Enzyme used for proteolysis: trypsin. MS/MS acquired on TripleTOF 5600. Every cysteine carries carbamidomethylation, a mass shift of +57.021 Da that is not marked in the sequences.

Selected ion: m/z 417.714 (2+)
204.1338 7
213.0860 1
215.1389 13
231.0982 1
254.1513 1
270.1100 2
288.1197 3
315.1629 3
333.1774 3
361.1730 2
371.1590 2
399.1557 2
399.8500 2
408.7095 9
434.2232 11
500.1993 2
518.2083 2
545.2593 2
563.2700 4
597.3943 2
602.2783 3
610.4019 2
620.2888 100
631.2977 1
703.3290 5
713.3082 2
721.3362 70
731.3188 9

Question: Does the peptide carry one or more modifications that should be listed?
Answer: Modifications to report: none.

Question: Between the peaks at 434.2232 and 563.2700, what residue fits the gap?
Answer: Here the gap is 129.0468, a match for glutamate (E) with its residue mass of 129.0426.

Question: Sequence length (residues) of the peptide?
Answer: 8 amino acid residues.

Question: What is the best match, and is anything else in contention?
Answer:
- LTGETEGK [firm]

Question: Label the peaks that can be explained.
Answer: 204.13 (y2) | 333.18 (y3) | 434.22 (y4) | 563.27 (y5) | 620.29 (y6) | 721.34 (y7) | 361.17 (y7^2+) | 215.14 (b2) | 631.30 (b6) | 315.16 (y3-H2O) | 545.26 (y5-H2O) | 602.28 (y6-H2O) | 703.33 (y7-H2O) | 254.15 (b3-H2O) | 408.71 (precursor-H2O^2+) | 213.09 (ET-H2O internal) | 231.10 (ET internal) | 270.11 (TGE-H2O internal) | 288.12 (TGE internal)

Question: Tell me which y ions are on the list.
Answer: y2, y3, y4, y5, y6 and y7.

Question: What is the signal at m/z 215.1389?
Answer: m/z 215.1389, ion b2, the first 2 residues (LT), charge 1+.

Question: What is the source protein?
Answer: Cadherin 17, LI cadherin (liver-intestine) (LOC110535663, A0A8K9UYX7), residues 101 to 108.